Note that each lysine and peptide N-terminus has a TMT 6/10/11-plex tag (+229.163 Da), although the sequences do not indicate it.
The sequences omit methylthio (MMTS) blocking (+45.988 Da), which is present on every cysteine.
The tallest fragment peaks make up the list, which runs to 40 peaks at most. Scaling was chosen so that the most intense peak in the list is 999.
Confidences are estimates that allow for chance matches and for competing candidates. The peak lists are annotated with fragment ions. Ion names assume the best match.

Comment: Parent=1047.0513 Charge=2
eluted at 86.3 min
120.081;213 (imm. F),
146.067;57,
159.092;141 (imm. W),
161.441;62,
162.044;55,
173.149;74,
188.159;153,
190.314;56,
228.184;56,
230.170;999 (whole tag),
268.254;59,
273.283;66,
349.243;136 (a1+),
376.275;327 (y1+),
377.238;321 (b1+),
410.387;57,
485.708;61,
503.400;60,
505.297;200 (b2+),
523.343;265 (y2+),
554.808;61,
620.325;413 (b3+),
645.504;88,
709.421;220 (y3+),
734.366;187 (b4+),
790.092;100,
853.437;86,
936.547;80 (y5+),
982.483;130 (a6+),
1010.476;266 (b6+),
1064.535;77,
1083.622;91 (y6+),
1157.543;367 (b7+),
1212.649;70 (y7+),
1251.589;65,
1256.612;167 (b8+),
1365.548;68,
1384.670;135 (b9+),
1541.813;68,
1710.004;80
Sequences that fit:
1. FQDNFEFVQWFK - 99%
Theoretical neutral mass: 2092.0824 Da
Precursor error: +2.7 ppm
Explained intensity: 76%
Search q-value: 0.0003
Species: Oryctolagus cuniculus

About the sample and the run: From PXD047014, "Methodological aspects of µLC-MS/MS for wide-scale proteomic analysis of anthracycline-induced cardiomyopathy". Species of origin: Oryctolagus cuniculus. The protein sample was treated with trypsin for digestion. Fragmentation: HCD; instrument: Q Exactive.